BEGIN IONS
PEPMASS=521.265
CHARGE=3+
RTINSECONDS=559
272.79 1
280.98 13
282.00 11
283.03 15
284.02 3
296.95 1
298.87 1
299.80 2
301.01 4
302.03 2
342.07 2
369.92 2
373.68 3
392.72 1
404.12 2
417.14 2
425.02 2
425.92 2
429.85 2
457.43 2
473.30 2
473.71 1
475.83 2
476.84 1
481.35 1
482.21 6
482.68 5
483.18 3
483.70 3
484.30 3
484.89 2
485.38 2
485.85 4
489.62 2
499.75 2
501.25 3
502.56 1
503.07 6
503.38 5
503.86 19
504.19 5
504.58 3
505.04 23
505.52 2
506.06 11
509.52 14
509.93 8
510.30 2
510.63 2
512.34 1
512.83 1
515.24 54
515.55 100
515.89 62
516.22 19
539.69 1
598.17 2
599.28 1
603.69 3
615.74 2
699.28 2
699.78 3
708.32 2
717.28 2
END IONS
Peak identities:
- y9^2+, 482.21
- parent-18^3+, 515.55
Assignment: QNLKDTGENTEGKK (98%)
Elemental formula: C63H108N20O26
Theoretical neutral mass: 1560.7744 Da
Share of listed intensity explained: 22%
Backbone bonds with an ion: 1 of 13
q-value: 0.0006
Neutral mass: 1560.773 Da

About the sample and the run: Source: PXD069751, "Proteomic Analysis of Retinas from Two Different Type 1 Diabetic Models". Material from Mus musculus was analysed. Conditions of this sample: material: retina. The digestion used trypsin. Precursors were fragmented using CID; instrument: Orbitrap Eclipse. Fragments were measured at unit resolution, so match them within 0.5 m/z.